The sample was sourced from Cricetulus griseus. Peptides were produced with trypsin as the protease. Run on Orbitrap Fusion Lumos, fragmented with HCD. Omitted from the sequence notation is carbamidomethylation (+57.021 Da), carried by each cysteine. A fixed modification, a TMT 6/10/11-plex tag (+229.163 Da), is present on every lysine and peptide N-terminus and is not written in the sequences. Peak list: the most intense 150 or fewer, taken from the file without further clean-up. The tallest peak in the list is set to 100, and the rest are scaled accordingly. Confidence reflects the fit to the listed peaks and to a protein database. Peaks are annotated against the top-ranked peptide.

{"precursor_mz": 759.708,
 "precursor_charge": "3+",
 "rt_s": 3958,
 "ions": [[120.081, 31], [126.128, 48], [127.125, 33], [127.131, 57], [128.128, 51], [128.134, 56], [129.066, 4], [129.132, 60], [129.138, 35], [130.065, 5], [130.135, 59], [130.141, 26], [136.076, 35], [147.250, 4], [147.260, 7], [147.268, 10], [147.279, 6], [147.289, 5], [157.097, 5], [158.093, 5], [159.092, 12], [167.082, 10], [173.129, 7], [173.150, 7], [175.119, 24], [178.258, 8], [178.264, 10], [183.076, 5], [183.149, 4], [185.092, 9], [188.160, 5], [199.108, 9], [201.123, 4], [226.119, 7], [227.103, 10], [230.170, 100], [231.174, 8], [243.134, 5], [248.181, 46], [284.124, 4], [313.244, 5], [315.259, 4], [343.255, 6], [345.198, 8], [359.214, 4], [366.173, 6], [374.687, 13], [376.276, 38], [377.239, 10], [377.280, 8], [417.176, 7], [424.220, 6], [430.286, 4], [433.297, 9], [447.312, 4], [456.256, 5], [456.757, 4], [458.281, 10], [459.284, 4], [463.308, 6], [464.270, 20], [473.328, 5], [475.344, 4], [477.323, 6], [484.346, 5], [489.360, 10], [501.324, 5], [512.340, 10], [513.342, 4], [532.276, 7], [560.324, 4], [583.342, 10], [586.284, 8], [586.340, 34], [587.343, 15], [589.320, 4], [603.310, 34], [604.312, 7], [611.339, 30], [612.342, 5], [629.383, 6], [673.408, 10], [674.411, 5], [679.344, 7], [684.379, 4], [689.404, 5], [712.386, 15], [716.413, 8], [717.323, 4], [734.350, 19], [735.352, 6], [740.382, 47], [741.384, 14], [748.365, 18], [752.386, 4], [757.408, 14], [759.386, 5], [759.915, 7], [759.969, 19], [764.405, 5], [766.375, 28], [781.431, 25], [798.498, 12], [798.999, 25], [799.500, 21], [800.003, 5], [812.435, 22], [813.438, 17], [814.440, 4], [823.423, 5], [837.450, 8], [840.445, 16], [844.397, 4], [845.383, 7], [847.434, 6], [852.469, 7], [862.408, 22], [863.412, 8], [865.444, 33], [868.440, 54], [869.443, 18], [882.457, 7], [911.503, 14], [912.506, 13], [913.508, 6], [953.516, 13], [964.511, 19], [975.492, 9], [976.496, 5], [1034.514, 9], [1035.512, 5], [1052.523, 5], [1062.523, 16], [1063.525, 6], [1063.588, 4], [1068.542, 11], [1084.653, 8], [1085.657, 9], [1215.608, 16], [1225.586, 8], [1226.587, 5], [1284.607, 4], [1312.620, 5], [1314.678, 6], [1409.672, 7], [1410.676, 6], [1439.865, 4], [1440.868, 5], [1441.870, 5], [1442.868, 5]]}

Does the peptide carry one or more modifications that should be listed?
Nope.

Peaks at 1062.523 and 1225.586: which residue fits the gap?
The two peaks differ by 163.063; this matches tyrosine (Y), residue mass 163.063.

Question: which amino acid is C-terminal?
It is arginine (R).

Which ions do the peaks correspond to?
230.170 is whole tag; 129.132 is reporter ion; 130.135 is reporter ion; 127.131 is reporter ion; 128.134 is reporter ion; 868.440 is b5; 128.128 is reporter ion; 126.128 is reporter ion; 740.382 is b4; 136.076 is immonium Y; 129.138 is reporter ion; 603.310 is y5; 127.125 is reporter ion; 120.081 is immonium F; 611.339 is b3; 130.141 is reporter ion; 175.119 is y1; 862.408 is y7; 464.270 is b2; 734.350 is y6; 869.443 is b5 M+1; 1062.523 is y9; 840.445 is a5; 712.386 is a4; 741.384 is b4 M+1; 377.239 is b1; 583.342 is a3; 975.492 is y8; 1034.514 is b7-H2O; 586.284 is y5-NH3; 1225.586 is y10; 863.412 is y7 M+1; 231.174 is whole tag M+1; 845.383 is y7-NH3; 604.312 is y5 M+1; 1409.672 is y12; 735.352 is y6 M+1; 1410.676 is y12 M+1; 1063.525 is y9 M+1; 612.342 is b3 M+1; 1312.620 is y11; 1226.587 is y10 M+1; 1052.523 is b7; 976.496 is y8 M+1; 158.093 is y1-NH3; 1035.512 is b7-H2O M+1; 1284.607 is b9-H2O; 717.323 is y6-NH3; 844.397 is y7-H2O

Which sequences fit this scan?
FSFEQPSYSLQMPTTER
Posterior probability: 0.99
Looks chimeric with: DIQPEVLEATIPGKPGAELQLK (4+), giving 376.276 is y1; 458.281 is b2; 489.360 is y2; 586.340 is b3; 812.435 is b5; 911.503 is b6; 1084.653 is y8